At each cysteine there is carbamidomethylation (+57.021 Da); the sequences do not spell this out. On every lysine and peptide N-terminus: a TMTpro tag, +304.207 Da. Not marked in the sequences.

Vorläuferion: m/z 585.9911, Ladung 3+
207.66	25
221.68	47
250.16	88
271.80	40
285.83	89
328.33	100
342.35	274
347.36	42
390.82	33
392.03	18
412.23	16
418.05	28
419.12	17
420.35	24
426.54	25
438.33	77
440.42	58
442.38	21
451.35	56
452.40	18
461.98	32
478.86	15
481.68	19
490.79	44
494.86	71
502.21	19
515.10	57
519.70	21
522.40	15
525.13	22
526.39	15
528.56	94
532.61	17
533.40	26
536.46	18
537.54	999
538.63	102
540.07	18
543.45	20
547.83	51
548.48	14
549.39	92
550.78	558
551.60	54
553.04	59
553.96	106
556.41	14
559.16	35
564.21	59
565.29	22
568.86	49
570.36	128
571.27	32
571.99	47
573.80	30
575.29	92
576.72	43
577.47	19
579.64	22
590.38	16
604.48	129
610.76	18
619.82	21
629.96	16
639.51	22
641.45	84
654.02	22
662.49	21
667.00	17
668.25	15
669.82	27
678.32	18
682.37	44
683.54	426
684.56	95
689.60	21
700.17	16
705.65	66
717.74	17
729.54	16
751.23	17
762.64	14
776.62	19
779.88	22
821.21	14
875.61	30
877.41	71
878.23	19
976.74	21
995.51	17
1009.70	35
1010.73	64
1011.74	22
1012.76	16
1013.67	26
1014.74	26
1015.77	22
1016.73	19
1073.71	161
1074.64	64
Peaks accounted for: y3 +GDR = 347.36; y5 +MA = 549.39; y6 +L = 662.49; y8 +TN = 877.41; y10 +PV = 1073.71; y10²⁺ = 537.54; b1 +H = 442.38; b2²⁺ +G = 250.16; b3 +A = 570.36; b3²⁺ = 285.83; b4 +I = 683.54; b4²⁺ = 342.35; b9²⁺ = 604.48; b11²⁺ +MA = 705.65; y10-H2O²⁺ = 528.56; b3+i = 571.27; b4+i = 684.56; y8+i = 878.23; y10+i = 1074.64
Sequences that fit: {"HGAIPVTNLMAGDR": "99%"}
Mods: only the fixed ones
Monoisotopic mass: 1754.9422 Da
Mass error: +5.3 ppm
Share of listed intensity explained: 48%
Bonds covered: 8 of 13
From protein: DNA replication ATP-dependent helicase/nuclease DNA2 (DNA2, P51530)
Location: 504-517
Protein's organism: Homo sapiens
Neutral mass: 1754.951 Da
Order not fixed by the main ion series: P5-V6, T7-N8, M10-A11, G12-R14

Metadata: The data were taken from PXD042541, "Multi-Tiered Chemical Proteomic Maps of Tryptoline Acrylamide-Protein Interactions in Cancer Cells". This sample is of Homo sapiens origin. The sample: strain: Ramos; material: cells. Digestion: trypsin. Frag. method: CID. Fragments were measured at unit resolution, so match them within 0.5 m/z.